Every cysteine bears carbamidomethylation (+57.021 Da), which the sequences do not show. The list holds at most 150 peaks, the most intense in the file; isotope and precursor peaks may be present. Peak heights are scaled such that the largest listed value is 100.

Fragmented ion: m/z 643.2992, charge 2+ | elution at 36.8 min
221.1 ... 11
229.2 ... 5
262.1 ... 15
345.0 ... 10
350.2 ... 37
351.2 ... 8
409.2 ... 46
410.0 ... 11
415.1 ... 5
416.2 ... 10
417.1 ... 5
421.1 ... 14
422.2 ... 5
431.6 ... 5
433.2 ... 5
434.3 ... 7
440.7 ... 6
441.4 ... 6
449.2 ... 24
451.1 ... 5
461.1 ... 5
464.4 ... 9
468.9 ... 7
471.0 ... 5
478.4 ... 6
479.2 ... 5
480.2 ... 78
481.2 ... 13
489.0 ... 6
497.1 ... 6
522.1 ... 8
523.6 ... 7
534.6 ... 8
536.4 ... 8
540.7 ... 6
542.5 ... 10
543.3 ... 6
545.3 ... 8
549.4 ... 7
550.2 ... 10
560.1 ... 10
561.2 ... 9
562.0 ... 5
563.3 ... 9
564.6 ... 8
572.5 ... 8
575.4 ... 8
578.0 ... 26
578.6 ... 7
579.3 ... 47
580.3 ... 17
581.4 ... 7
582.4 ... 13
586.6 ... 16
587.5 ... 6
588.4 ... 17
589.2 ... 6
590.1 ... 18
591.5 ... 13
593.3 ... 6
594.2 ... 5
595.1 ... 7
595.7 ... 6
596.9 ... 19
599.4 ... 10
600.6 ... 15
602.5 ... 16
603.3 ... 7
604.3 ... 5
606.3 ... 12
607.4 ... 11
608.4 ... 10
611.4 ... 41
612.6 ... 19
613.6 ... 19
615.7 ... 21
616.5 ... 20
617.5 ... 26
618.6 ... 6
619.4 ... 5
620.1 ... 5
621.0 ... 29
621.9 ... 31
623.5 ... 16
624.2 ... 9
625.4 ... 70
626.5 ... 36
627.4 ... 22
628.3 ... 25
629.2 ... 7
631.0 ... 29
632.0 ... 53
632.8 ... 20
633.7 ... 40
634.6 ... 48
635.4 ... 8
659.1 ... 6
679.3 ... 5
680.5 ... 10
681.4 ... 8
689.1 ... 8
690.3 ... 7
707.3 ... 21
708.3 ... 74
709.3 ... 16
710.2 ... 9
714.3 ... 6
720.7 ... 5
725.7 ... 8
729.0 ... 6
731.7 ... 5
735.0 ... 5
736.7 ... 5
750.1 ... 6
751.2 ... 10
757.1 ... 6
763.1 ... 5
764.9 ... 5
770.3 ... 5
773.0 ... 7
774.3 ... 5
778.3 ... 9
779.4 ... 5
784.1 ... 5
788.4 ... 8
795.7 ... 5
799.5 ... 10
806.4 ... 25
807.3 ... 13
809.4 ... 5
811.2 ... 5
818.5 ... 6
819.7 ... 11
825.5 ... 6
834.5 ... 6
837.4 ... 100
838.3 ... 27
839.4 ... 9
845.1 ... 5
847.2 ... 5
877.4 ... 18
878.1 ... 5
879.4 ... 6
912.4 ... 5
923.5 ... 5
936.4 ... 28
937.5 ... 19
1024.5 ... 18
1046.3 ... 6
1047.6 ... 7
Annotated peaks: y2 +SR = 262.1, y3 +M[Oxidation] = 409.2, y4 +A = 480.2, y5 +V = 579.3, y6 +E = 708.3, y7 +E = 837.4, y8 +V = 936.4, b2 +YG = 221.1, b3 +E = 350.2, b4 +V = 449.2, b6 +EE = 707.3, b7 +V = 806.4, b8 +A = 877.4, b9 +M[Oxidation] = 1024.5, b7-H2O = 788.4, a4 = 421.1, prec-H2O²⁺ = 634.6, b3 iso1 = 351.2, y4 iso1 = 481.2, y5 iso1 = 580.3, y6 iso1 = 709.3, b7 iso1 = 807.3, y7 iso1 = 838.3, y8 iso1 = 937.5
Best candidate: YGEVEEVAM[Oxidation]SR
Probability correct: 0.99
PTMs: oxidation on M9
Monoisotopic mass: 1284.5656 Da
Intensity explained: 35%
Backbone bonds with an ion: 8 of 10
Observed mass: 1284.584 Da

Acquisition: The sample: organism: Azotobacter chroococcum; strain: NCIMB 8003; material: cells. The digesting enzyme was trypsin. MS/MS on Orbitrap Fusion, fragmentation by CID. Fragments were measured at unit resolution, so match them within 0.5 m/z.